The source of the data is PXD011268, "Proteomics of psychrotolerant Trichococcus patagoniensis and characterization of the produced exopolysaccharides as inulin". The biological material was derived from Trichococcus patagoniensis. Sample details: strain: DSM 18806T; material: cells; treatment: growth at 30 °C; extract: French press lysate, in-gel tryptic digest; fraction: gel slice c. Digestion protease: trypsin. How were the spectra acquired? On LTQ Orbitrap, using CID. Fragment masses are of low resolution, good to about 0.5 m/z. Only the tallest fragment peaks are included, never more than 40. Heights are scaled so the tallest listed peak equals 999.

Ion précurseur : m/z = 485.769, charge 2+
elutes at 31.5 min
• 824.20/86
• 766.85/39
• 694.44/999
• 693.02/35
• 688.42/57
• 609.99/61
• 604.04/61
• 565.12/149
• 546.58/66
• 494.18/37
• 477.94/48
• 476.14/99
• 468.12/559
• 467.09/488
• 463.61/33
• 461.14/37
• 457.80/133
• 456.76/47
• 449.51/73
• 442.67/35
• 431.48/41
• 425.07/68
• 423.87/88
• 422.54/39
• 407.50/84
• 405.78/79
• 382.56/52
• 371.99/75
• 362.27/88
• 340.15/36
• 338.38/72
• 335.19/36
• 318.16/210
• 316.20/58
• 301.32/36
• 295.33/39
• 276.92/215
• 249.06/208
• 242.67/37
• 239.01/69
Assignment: LYEASLFK, probability 98%
Mods: none
Elemental formula: C47H71N9O13
Explained intensity: 38%
Bonds covered: 4 of 7
Taxon: Trichococcus patagoniensis
Marked peaks:
m/z 249.06: a2+
m/z 276.92: b2+
m/z 476.14: y4-H2O+
m/z 494.18: y4+
m/z 565.12: y5+
m/z 694.44: y6+
m/z 824.20: b7+